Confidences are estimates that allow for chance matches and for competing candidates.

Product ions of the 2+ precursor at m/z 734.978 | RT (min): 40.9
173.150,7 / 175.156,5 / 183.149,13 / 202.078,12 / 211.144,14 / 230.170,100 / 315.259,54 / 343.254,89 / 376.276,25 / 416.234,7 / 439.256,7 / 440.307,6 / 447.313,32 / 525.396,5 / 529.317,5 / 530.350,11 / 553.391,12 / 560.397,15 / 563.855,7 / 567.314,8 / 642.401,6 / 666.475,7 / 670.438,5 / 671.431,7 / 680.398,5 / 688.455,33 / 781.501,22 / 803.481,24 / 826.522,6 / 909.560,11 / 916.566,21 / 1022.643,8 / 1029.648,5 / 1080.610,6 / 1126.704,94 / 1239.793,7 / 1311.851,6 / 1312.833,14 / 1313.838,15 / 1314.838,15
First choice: (tmt)-LPIIDQIAK(tmt)
Estimated confidence: 0.99
PTMs: a TMT 6/10/11-plex tag on the N-terminus and a TMT 6/10/11-plex tag on K9 | Calculated monoisotopic mass: 1467.9430 Da | Cleavages seen: 8 of 8 | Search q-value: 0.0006 | Residues whose order the peaks leave open: none
What each peak is:
173.150,7 (?) / 175.156,5 (?) / 183.149,13 (int. PI-CO) / 202.078,12 (?) / 211.144,14 (int. PI) / 230.170,100 (cleaved tag) / 315.259,54 (a1) / 343.254,89 (b1) / 376.276,25 (y1) / 416.234,7 (?) / 439.256,7 (int. PIID) / 440.307,6 (b2) / 447.313,32 (y2) / 525.396,5 (a3) / 529.317,5 (?) / 530.350,11 (?) / 553.391,12 (b3) / 560.397,15 (y3) / 563.855,7 (y8++) / 567.314,8 (int. PIIDQ) / 642.401,6 (?) / 666.475,7 (b4) / 670.438,5 (?) / 671.431,7 (y4-NH3) / 680.398,5 (int. PIIDQI) / 688.455,33 (y4) / 781.501,22 (b5) / 803.481,24 (y5) / 826.522,6 (?) / 909.560,11 (b6) / 916.566,21 (y6) / 1022.643,8 (b7) / 1029.648,5 (y7) / 1080.610,6 (?) / 1126.704,94 (y8) / 1239.793,7 (?) / 1311.851,6 (?) / 1312.833,14 (?) / 1313.838,15 (?) / 1314.838,15 (?)

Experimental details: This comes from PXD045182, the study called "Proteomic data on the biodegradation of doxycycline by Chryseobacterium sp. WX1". Sample from Chryseobacterium sp. P567. Sample details: strain: WX1; material: cells; time: 24 h; medium: doxycycline degradation medium. Protease for the digest: trypsin. Instrument used: Orbitrap Exploris 480. Fragmentation used: HCD.